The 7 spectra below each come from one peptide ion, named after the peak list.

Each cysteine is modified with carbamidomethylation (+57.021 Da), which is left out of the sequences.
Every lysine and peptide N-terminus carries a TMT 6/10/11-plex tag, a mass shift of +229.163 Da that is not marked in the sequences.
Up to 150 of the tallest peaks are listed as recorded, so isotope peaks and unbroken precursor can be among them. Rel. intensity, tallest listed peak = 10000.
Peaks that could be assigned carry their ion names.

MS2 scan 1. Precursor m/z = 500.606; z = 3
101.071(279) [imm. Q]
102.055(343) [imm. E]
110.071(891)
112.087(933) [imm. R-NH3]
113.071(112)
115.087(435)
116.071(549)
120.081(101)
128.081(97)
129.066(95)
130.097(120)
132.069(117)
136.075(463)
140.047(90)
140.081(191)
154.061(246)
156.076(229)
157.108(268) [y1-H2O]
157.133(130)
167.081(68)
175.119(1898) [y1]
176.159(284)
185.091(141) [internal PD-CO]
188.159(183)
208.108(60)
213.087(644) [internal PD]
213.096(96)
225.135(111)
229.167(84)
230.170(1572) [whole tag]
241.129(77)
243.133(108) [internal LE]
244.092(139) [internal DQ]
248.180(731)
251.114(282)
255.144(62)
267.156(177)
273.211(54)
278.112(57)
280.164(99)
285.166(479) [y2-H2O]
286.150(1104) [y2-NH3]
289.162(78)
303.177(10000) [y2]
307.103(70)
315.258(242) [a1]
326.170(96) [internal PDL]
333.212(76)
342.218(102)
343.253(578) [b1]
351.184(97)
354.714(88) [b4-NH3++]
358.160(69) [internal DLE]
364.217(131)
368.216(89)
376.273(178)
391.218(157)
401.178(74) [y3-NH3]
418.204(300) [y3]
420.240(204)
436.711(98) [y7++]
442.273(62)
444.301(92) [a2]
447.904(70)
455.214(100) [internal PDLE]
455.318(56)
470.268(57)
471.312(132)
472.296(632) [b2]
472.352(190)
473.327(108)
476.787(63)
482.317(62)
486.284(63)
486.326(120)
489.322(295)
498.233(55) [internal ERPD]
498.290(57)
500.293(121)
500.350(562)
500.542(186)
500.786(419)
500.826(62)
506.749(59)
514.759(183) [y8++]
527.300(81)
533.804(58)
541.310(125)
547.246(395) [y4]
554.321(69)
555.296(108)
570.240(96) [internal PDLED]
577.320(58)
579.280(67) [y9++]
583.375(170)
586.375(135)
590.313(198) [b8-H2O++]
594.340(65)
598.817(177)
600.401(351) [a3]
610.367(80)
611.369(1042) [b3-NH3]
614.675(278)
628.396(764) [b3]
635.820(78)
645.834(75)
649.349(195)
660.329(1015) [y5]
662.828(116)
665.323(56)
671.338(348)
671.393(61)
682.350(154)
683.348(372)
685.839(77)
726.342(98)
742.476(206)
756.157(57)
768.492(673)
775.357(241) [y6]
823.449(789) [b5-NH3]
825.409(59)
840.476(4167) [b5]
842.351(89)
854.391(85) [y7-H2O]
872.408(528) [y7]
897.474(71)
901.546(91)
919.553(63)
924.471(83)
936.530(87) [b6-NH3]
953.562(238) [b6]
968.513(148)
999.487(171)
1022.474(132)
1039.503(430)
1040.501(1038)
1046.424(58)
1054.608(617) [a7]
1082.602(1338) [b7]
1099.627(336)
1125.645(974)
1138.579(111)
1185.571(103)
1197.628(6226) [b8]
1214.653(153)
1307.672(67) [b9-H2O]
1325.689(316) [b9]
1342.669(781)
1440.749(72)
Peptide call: LERPDLEDQR
Conf.: near certain

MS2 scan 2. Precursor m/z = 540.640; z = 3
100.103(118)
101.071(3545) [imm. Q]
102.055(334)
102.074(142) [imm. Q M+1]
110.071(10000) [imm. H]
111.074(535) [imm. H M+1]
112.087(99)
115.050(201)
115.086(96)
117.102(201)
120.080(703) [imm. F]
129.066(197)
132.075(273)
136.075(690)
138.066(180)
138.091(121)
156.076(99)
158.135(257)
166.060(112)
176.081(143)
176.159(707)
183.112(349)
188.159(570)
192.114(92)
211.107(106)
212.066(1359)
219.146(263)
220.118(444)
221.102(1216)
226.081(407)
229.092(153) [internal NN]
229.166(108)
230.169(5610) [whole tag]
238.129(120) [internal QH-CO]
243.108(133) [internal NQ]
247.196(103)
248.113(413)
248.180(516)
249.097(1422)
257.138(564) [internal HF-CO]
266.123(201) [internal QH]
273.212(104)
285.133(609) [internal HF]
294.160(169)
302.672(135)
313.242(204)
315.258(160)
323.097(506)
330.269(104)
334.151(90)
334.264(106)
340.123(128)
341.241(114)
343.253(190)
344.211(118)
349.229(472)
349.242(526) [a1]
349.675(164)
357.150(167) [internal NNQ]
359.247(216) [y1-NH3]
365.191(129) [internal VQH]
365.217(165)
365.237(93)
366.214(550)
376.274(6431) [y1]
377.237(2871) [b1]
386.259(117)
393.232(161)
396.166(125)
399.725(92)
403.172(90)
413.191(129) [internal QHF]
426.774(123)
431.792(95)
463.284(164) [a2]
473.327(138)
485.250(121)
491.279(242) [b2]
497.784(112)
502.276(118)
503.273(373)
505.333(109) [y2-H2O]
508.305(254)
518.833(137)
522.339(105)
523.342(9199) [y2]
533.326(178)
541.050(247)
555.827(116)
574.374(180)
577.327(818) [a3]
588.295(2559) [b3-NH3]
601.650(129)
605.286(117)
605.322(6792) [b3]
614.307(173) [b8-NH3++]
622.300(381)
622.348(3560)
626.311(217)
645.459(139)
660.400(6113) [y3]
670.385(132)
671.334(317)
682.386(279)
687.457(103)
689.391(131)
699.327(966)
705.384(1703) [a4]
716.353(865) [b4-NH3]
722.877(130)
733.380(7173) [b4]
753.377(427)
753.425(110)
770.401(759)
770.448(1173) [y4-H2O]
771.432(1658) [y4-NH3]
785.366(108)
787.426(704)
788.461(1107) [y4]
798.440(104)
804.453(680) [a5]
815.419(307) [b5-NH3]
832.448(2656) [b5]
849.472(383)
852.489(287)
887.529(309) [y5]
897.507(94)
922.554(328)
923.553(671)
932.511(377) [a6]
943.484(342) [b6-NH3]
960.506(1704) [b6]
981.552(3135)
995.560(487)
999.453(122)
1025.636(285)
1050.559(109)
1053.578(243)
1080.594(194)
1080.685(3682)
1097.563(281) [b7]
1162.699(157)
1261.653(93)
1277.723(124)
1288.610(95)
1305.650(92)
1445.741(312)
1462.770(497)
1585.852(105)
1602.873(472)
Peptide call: FNNQVQHFK
Conf.: near certain

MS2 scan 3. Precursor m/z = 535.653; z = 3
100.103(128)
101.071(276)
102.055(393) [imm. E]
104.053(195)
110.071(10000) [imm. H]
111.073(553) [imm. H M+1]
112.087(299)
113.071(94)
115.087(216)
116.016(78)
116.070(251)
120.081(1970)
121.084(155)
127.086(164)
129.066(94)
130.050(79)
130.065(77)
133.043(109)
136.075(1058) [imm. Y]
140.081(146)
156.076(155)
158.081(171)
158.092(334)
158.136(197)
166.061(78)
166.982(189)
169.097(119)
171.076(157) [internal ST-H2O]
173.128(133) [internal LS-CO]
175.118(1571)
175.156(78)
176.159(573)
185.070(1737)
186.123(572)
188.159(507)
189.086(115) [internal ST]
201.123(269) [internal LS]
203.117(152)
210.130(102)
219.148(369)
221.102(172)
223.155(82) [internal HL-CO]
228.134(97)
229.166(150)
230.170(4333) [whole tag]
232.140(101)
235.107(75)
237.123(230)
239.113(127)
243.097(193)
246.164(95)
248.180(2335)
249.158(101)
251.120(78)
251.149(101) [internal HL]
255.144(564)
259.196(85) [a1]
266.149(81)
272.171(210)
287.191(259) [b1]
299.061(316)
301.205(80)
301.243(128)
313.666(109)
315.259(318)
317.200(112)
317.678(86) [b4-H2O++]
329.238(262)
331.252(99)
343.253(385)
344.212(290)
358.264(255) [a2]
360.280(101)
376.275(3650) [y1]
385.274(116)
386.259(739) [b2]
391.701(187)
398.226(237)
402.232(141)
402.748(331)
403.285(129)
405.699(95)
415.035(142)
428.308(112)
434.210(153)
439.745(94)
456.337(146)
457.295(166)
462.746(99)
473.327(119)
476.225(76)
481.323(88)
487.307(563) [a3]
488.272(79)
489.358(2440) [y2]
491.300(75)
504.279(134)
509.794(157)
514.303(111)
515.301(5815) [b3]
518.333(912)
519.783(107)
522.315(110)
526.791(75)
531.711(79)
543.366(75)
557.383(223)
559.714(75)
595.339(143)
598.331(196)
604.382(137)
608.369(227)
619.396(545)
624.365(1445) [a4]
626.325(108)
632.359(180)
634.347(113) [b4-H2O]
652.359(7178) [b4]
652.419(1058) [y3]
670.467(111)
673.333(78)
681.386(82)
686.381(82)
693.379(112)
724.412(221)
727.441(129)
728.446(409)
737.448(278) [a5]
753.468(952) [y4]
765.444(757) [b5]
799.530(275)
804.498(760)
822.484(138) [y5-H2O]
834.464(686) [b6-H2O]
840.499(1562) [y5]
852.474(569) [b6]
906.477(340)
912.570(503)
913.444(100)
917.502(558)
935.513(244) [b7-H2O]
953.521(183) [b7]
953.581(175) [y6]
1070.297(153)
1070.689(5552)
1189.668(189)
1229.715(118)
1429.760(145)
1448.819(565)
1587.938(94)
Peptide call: GVEHLSTYLK
Conf.: near certain

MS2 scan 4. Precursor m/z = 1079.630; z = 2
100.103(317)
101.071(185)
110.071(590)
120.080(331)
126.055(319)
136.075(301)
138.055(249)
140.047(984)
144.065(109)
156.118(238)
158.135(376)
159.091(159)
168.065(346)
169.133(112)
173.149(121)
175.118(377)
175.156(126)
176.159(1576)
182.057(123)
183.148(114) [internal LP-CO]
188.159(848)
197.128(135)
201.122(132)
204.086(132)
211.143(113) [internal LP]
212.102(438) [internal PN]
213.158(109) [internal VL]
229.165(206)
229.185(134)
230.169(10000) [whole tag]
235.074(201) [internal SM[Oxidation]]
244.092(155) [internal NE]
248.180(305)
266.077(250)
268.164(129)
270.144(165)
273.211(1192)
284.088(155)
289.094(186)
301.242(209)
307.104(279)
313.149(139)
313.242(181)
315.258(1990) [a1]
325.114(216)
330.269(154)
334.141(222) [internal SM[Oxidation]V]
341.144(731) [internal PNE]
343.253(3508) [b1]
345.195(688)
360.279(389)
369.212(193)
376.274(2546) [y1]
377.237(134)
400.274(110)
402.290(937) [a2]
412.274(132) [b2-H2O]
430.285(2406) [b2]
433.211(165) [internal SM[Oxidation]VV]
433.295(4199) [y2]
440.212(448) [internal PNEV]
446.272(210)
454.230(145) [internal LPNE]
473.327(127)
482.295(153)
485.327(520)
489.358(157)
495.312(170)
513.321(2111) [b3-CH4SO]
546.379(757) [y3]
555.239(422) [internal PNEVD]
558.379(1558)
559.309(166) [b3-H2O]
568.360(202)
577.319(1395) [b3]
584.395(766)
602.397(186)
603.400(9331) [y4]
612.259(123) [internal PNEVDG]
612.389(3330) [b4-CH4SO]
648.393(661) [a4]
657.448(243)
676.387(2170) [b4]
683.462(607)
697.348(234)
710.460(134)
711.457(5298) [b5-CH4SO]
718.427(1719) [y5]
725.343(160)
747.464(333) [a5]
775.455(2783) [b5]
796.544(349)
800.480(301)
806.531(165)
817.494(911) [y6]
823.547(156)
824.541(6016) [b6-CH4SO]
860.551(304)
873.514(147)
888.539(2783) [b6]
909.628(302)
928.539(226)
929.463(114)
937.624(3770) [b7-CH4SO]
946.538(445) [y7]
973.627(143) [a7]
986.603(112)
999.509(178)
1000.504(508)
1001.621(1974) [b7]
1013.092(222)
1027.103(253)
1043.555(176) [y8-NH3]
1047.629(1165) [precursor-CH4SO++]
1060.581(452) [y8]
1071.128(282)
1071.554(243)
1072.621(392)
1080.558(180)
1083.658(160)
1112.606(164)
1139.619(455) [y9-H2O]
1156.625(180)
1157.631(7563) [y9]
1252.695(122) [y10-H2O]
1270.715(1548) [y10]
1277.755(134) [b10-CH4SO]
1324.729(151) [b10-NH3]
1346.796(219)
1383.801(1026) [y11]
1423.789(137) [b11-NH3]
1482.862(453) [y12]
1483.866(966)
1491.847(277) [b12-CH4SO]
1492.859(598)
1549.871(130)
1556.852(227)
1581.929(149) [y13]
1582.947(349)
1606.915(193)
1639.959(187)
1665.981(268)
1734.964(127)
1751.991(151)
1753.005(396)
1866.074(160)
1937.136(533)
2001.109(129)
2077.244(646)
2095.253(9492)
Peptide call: LSM[Oxidation]VVLLPNEVDGLGK
Conf.: near certain

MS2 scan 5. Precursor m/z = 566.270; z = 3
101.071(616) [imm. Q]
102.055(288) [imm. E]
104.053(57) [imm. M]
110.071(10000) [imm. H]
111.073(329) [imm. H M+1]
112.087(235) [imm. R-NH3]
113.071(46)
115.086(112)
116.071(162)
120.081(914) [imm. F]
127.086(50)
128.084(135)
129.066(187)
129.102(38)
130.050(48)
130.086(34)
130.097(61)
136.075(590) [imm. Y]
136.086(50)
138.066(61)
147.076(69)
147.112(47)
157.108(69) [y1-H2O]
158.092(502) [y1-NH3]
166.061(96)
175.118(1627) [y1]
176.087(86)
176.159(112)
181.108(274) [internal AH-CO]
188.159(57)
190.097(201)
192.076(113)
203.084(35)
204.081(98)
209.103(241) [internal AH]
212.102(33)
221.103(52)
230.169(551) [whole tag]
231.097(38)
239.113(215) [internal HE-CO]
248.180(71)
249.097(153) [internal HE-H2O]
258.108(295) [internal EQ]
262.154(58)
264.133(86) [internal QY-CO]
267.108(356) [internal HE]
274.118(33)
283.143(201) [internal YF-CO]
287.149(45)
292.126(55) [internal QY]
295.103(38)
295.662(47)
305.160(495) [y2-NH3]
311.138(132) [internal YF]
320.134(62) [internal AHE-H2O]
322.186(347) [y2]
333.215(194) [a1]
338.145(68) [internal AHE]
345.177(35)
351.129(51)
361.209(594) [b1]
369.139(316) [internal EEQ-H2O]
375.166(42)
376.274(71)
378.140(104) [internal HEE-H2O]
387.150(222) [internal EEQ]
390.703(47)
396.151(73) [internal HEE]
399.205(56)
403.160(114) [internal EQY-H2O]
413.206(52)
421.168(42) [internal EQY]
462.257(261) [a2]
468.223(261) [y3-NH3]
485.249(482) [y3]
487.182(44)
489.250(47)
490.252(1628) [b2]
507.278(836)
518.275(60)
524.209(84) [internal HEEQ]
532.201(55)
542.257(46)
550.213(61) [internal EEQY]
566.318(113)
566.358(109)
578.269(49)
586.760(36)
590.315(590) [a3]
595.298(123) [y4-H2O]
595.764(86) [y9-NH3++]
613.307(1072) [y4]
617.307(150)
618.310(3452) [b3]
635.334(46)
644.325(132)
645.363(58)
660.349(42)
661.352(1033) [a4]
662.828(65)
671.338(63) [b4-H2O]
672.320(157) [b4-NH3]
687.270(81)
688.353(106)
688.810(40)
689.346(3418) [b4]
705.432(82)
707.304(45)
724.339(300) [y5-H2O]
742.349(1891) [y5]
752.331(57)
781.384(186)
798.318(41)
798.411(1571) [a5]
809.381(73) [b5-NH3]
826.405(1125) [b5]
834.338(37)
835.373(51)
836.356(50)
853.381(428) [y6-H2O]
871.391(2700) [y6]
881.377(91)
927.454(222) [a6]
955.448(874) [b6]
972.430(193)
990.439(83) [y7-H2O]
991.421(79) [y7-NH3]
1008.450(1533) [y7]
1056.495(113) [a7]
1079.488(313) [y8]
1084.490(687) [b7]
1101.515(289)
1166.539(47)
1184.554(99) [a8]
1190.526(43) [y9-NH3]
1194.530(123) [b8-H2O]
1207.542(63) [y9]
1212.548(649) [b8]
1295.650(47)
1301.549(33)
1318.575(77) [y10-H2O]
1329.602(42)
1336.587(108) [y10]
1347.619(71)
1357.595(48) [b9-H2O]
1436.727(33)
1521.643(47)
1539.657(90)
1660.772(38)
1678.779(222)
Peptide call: MEQAHEEQYFR
Conf.: near certain

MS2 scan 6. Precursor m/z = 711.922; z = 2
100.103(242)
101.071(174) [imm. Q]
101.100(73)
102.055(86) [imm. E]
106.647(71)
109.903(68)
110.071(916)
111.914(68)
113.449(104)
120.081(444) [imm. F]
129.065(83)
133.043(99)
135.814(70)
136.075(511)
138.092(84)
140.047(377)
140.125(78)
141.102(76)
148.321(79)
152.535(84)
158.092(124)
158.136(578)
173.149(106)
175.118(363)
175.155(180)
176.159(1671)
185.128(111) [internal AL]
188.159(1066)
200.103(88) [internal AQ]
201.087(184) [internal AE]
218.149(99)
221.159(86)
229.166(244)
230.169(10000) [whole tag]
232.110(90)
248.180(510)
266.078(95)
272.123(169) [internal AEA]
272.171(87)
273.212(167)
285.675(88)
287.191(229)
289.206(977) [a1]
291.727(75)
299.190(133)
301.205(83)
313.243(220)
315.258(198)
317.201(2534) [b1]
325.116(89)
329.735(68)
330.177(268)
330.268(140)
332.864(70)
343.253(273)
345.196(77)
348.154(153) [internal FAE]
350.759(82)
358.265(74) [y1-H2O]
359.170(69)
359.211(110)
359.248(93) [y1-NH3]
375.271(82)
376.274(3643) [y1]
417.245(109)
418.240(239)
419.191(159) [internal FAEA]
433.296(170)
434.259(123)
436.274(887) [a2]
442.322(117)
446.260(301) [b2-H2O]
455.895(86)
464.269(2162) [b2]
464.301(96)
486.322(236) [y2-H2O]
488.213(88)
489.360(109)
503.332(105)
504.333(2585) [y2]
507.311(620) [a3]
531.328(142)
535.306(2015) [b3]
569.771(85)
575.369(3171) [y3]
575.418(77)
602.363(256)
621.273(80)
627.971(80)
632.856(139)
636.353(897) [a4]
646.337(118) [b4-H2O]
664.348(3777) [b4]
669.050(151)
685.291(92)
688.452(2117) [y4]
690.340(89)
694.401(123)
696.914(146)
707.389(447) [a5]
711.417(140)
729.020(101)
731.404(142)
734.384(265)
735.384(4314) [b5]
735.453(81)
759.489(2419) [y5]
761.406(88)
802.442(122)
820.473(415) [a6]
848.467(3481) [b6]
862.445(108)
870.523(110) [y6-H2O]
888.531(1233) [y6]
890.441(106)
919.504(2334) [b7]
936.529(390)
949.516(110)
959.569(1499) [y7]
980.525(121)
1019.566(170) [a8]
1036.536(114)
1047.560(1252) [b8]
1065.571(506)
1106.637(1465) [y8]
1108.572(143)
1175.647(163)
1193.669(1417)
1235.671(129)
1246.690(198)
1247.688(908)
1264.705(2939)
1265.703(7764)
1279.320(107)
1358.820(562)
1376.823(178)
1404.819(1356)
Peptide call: SFAEALAQK
Conf.: near certain

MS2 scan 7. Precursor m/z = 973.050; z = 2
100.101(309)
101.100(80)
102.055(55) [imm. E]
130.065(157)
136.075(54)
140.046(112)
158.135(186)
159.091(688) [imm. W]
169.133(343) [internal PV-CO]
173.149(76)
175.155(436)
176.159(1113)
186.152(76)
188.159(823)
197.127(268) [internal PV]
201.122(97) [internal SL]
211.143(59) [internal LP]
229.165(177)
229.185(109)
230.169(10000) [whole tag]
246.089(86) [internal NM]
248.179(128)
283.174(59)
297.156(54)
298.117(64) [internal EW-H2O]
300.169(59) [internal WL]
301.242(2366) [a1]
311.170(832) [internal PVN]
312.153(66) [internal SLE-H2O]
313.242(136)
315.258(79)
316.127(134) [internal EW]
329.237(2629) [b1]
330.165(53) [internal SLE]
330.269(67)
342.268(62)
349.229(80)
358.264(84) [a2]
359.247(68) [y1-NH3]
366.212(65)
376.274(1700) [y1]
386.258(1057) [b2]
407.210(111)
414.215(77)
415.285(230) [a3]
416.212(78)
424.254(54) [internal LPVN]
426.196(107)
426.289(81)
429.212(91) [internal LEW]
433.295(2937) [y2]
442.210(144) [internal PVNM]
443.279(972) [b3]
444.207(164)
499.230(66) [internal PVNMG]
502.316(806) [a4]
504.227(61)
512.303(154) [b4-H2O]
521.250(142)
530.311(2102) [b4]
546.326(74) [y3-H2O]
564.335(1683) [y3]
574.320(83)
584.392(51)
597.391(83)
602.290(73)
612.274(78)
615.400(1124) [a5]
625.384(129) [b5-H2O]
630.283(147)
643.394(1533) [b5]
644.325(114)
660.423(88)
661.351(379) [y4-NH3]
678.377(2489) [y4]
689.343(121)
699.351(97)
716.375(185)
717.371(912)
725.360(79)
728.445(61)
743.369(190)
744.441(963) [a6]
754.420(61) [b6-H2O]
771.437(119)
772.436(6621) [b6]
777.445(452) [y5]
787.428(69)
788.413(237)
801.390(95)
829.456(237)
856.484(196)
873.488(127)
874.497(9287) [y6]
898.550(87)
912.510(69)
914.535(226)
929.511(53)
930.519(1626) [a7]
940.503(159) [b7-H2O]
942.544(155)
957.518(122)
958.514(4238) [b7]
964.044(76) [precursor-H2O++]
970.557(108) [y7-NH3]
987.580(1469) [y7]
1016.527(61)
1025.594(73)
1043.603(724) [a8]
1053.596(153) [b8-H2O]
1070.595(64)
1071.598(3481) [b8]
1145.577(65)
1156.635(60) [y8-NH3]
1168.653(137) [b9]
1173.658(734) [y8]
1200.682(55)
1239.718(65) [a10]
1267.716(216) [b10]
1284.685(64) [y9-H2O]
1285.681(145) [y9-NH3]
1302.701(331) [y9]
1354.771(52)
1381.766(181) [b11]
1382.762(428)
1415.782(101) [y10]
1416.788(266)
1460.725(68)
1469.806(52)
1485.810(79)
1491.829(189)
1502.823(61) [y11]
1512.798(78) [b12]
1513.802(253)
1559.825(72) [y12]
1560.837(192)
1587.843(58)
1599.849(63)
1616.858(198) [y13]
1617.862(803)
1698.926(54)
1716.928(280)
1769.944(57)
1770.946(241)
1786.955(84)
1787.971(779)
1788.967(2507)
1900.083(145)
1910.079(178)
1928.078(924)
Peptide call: VGGSLEWLPVNMGK
Conf.: near certain

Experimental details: The sample comes from Nematostella vectensis. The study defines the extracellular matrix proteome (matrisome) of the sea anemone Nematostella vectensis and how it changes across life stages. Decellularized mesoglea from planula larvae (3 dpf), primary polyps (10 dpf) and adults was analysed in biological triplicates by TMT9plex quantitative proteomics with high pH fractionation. Proteins were digested with trypsin. The mass spectrometer was Q Exactive.